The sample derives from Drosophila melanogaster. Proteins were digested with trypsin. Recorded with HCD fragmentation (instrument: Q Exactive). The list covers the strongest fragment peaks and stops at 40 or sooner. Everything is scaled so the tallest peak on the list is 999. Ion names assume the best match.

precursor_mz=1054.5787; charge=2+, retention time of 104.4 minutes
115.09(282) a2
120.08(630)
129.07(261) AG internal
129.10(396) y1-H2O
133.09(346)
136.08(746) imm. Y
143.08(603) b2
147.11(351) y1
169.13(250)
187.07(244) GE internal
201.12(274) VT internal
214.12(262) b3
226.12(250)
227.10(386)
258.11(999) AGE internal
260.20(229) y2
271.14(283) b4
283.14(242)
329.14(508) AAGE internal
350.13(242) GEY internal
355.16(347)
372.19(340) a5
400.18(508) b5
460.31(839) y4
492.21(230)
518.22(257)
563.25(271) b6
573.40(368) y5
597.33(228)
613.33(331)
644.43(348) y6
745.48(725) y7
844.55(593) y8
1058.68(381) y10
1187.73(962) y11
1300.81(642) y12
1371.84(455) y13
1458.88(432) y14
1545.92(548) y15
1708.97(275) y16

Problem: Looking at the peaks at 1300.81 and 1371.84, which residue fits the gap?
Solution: The two peaks differ by 71.03; this matches alanine (A), residue mass 71.04.

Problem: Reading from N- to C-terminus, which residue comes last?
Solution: Lysine, written K.

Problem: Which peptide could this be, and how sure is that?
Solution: AAAGEYSSAIETLVTAISLIK
Chance of being right: 99%
Next best: none

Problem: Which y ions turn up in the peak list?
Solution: y1, y2, y4, y5, y6, y7, y8, y10, y11, y12, y13, y14, y15 and y16.

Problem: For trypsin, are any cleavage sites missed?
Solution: None.

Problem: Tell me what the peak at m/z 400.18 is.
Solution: Identity of m/z 400.18: b5 - the first 5 residues (AAAGE), charge 1+.

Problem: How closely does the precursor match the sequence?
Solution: With a calculated m/z of 1054.5779, the error comes to +0.8 ppm.